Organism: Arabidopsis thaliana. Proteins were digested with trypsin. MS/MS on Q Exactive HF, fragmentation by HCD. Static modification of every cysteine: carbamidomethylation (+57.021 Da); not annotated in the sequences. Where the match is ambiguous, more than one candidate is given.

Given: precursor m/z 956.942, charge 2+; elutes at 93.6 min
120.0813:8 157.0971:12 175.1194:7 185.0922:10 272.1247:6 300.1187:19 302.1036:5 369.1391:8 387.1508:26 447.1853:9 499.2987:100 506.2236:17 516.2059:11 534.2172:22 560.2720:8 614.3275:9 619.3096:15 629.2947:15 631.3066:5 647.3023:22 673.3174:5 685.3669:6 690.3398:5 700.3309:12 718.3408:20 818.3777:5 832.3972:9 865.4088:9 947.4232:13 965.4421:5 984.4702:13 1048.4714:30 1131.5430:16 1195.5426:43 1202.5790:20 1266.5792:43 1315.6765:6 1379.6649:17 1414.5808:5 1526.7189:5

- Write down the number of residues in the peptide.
  Peptide length = 17 residues.

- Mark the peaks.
  120.0813 (immonium F), 157.0971 (a2), 175.1194 (y1), 185.0922 (b2), 272.1247 (b3), 300.1187 (internal-PSD), 369.1391 (b4-H2O), 387.1508 (b4), 447.1853 (internal-PSDF), 499.2987 (y4), 506.2236 (a5), 516.2059 (b5-H2O), 534.2172 (b5), 560.2720 (internal-PSDFL), 614.3275 (y5), 619.3096 (a6), 629.2947 (b6-H2O), 631.3066 (internal-PSDFLA), 647.3023 (b6), 685.3669 (y6), 690.3398 (y12²⁺), 700.3309 (b7-H2O), 718.3408 (b7), 832.3972 (y7), 865.4088 (b8), 947.4232 (y8), 984.4702 (y9-CH4SO), 1048.4714 (y9), 1131.5430 (y10-CH4SO), 1195.5426 (y10), 1202.5790 (y11-CH4SO), 1266.5792 (y11), 1379.6649 (y12), 1414.5808 (b13), 1526.7189 (y13)

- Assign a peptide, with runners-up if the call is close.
  SPSDFLAFTDM(ox)ADPNLR
Assignment confidence: near certain, 99%

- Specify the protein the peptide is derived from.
  NPL4-like protein 1 (At3g63000, Q9LYC2), residues 55 to 71 (other genes whose proteins hold it: 2).

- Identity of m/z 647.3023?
  At m/z 647.3023: b6, corresponding to the first 6 residues (SPSDFL), charge 1+.

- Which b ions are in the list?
  b2, b3, b4, b5, b6, b7, b8 and b13.

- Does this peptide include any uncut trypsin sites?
  No.